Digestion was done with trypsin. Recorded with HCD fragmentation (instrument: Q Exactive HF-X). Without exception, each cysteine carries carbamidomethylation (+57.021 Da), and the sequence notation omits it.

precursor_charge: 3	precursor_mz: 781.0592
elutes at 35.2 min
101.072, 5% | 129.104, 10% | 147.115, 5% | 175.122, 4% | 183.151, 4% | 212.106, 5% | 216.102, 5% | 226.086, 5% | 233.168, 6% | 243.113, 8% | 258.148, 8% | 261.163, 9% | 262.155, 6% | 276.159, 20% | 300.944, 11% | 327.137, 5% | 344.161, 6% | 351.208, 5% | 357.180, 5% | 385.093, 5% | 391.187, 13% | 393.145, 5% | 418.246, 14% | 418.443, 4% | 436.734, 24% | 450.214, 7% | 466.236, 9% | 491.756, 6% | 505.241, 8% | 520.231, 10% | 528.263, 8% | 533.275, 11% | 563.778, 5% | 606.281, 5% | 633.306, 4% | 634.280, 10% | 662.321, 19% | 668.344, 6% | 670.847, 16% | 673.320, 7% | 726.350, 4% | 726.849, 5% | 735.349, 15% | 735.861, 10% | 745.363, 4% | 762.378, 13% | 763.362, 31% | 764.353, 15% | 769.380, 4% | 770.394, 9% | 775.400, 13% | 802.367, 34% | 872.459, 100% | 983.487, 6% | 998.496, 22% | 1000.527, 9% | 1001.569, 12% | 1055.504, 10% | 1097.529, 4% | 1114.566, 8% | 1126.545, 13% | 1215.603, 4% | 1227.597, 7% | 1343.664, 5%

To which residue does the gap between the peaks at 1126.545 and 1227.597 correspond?
Taking the difference yields 101.052, in agreement with threonine (T), residue mass 101.048.

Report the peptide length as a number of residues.
Residues: 22.

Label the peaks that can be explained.
mz,ion
175.12,y(1) +R
262.16,y(2) +S
418.25,y(4) +GV
533.28,y(5) +D
662.32,y(6) +E
775.40,y(7) +I
872.46,y(8) +P
436.73,y(8) 2+
1000.53,y(9) +Q
1114.57,y(10) +N
1215.60,y(11) +T
1343.66,y(13) +GA
770.39,y(15) 2+ +PV
673.32,b(6)
802.37,b(7) +E
450.21,b(8) 2+ +P
998.50,b(9) +V
1055.50,b(10) +G
528.26,b(10) 2+
1126.55,b(11) +A
563.78,b(11) 2+
1227.60,b(12) +T
735.35,b(14) 2+ +NQ
983.49,y(9)-NH3
491.76,y(9)-H2O 2+
1097.53,y(10)-NH3
726.35,b(14)-H2O 2+
726.85,b(14)-NH3 2+
216.10,internal TN
243.11,internal NQ
344.16,internal TNQ
101.07,Imm-Q

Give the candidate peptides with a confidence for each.
KAQDTEEPVGATNQPIEDGVSR
How sure: 99%
Runners-up: nothing close